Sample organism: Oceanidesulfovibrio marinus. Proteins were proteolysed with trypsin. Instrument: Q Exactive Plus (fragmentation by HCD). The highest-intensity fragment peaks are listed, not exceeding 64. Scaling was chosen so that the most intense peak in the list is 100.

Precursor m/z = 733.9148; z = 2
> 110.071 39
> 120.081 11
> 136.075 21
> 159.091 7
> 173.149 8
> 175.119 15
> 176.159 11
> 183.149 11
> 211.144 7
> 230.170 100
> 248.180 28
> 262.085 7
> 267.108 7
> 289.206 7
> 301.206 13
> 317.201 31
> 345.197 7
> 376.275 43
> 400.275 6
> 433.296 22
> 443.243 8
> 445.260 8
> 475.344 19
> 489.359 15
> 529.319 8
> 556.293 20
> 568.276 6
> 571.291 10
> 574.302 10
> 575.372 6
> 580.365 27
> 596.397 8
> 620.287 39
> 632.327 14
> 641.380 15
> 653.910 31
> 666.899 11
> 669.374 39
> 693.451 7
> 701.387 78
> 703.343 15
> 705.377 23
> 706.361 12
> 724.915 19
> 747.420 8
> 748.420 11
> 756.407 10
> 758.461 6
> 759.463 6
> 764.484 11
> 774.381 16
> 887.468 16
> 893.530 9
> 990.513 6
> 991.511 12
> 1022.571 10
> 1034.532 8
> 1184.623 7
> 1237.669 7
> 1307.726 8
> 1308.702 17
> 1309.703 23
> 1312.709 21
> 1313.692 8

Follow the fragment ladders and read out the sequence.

Precursor at m/z 733.9148 and 2+, hence neutral mass 1465.815 Da.

y series (read from the C-terminus; start 19.018, water plus a proton):
y1 376.275: +357.257 = K(+229.16)
y2 433.296: +57.021 = G
y3 580.365: +147.069 = F
y4 693.451: +113.086 = L/I
y5 764.484: +71.033 = A
y6 893.530: +129.046 = E
y7 1022.571: +129.041 = E
Subtract the last y ion from the whole peptide (MH+): 444.25 = a gap that could be N + T, or Q + S, after taking off the terminal +229.16

b ions in order from the N-terminus, measured from a proton (1.007):
b1 317.201: +316.194 = S with the terminal +229.16
b? 445.260: +128.059 = a gap that could be Q, or A + G
b? 574.302: +129.042 = E
b? 703.343: +129.041 = E
b? 774.381: +71.038 = A
b? 887.468: +113.087 = L/I
b? 1034.532: +147.064 = F
What remains between the final b ion and the whole peptide (MH+, less water)? 414.28 = a gap that could be G + K(+229.16)

The steps fix [TMT6plex]-S{128.059}EEALFGK[TMT6plex], where a mass stands for residues that they leave open. Mass does not tell L from I, so L stands for either.

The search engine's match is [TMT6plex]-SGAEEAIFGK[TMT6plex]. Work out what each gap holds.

The gap of 128.059 is GA, calculated 128.059.
Total: 1465.818 Da calculated, 1465.815 Da from the precursor.

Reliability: 0.99
Fragment assignments: 120.081 imm(F), 230.170 whole tag, 289.206 a1, 317.201 b1, 376.275 y1, 433.296 y2, 445.260 b3, 556.293 b4-H2O, 574.302 b4, 580.365 y3, 693.451 y4, 703.343 b5, 724.915 precursor-H2O++, 764.484 y5, 774.381 b6, 887.468 b7, 893.530 y6, 1022.571 y7, 1034.532 b8